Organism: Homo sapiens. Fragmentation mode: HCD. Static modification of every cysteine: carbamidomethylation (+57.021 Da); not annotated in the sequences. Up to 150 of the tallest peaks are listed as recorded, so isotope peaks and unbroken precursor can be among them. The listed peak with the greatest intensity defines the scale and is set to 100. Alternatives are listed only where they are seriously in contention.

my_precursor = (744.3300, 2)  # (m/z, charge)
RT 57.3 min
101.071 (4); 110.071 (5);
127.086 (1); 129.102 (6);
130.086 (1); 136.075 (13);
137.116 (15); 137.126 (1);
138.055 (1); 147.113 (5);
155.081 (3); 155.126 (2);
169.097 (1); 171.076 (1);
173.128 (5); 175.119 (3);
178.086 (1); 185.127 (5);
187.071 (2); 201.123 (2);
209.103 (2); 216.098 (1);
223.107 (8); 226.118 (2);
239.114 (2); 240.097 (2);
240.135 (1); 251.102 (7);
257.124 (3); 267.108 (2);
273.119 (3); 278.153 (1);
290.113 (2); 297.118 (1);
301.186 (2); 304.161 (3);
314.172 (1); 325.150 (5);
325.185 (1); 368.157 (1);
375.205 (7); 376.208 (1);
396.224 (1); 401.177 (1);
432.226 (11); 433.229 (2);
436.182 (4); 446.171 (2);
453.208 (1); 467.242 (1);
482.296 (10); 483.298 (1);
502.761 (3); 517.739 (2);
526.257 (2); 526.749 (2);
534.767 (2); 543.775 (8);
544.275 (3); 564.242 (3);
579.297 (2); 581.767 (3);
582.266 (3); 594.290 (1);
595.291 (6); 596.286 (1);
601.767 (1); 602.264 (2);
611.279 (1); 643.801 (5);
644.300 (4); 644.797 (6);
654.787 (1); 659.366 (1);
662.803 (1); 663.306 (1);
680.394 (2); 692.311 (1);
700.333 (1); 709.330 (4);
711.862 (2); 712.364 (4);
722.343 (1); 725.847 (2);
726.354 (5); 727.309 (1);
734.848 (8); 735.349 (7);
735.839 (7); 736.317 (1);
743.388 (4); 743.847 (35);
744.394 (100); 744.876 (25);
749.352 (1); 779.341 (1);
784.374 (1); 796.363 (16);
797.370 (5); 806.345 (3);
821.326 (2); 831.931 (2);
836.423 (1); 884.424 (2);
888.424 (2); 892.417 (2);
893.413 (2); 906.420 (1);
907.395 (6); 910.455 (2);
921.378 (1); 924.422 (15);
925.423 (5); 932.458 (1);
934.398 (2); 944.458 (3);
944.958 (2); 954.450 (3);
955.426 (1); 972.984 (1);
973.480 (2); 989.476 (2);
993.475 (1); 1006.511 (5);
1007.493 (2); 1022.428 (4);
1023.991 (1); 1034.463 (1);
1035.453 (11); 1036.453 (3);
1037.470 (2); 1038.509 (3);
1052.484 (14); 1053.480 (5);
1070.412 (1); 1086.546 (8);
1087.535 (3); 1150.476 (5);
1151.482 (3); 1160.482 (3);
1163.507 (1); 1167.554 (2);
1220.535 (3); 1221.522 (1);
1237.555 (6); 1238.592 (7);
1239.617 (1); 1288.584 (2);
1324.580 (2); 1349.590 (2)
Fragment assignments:
147.11,y1+ +K
278.15,y2+ +M
375.21,y3+ +P
432.23,y4+ +G
595.29,y5+ +Y
709.33,y6+ +N
796.36,y7+ +S
924.42,y8+ +Q
1052.48,y9+ +Q
526.75,y9++
1237.56,y11+ +GQ
1324.58,y12+ +S
662.80,y12++
251.10,b2+ +YS
436.18,b4+ +GQ
564.24,b5+ +Q
779.34,b7+ +QS
129.10,y1-H2O+
130.09,y1-NH3+
906.42,y8-H2O+
907.40,y8-NH3+
1034.46,y9-H2O+
1035.45,y9-NH3+
517.74,y9-H2O++
1163.51,y10-NH3+
581.77,y10-H2O++
1220.54,y11-NH3+
290.11,b3-H2O+
223.11,a2+
273.12,int. SGQ
401.18,int. SGQQ
101.07,Imm-Q
136.08,Imm-Y
376.21,y3+ isotope
433.23,y4+ isotope
582.27,y10-H2O++ isotope
663.31,y12++ isotope
797.37,y7+ isotope
925.42,y8+ isotope
1036.45,y9-NH3+ isotope
1053.48,y9+ isotope
Best match: YSGQQQSNYGPMK
Confidence: high
Next best: none found
Calculated monoisotopic mass: 1486.6511 Da
Intensity explained: 31%
Backbone bonds with an ion: 11 of 12
Protein match: Heterogeneous nuclear ribonucleoprotein A3 (HNRNPA3, P51991)
Residues: 335-347
Protein's organism: Homo sapiens
Precursor neutral mass: 1486.645 Da
Residues whose order the peaks leave open: G3-Q4